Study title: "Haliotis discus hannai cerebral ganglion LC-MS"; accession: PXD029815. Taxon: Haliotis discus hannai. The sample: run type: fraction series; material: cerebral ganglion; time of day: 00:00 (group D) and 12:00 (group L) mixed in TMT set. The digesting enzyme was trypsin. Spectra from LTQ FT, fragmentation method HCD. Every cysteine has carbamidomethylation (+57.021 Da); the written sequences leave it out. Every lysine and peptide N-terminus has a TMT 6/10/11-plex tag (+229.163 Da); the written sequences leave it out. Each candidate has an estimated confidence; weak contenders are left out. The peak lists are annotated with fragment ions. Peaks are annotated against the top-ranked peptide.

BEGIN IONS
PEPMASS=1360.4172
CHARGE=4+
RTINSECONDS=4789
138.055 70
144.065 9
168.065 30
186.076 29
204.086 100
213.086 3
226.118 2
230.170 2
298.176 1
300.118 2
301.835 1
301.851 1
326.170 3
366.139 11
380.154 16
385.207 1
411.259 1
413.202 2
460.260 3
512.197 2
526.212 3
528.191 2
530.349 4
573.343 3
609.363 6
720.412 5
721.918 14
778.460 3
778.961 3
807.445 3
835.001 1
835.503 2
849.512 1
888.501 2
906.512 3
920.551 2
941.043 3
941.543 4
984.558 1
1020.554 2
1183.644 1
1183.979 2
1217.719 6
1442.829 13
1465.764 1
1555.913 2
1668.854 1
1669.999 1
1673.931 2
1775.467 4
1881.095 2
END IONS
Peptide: not identified